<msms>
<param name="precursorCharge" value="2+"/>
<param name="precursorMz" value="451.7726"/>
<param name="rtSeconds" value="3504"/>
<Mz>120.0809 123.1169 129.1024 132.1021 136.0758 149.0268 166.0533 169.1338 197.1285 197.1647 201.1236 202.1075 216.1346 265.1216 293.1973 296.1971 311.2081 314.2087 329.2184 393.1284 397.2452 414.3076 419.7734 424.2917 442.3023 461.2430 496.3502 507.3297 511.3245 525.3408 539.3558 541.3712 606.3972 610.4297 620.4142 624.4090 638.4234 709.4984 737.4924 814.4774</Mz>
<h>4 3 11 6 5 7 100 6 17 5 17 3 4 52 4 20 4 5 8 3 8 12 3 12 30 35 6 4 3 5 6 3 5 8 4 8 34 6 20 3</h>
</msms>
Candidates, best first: {"KSIIPVVM[+15.9949]": "99%"}
Modified residues: oxidation on M8 | Chemical formula: C41H75N9O11S | Precursor mass error: -0.0 ppm | Matched intensity: 82% | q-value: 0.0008 | Species: Homo sapiens | Precursor neutral mass: 901.531 Da | Order taken from the database: K1-S2
Assigned peaks: y1+ at 166.0533; internal-PV-CO at 169.1338; internal-PV at 197.1285; y2-CH4SO+ at 201.1236; b2+ at 216.1346; y2+ at 265.1216; internal-PVV at 296.1971; b3-H2O+ at 311.2081; internal-SII at 314.2087; b3+ at 329.2184; y4-CH4SO+ at 397.2452; a4+ at 414.3076; p-CH4SO++ at 419.7734; b4-H2O+ at 424.2917; b4+ at 442.3023; y4+ at 461.2430; b5+ at 539.3558; a6+ at 610.4297; b6-H2O+ at 620.4142; b6+ at 638.4234; a7+ at 709.4984; b7+ at 737.4924

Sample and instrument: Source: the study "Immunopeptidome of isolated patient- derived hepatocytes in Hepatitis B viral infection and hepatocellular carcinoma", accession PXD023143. Organism(s): Homo sapiens. Conditions of this sample: extract: HLA-I bound peptides (immunoprecipitation). The peptides were not produced by a protease digestion step. The instrument in this experiment was Orbitrap Fusion Lumos; ions were fragmented by HCD.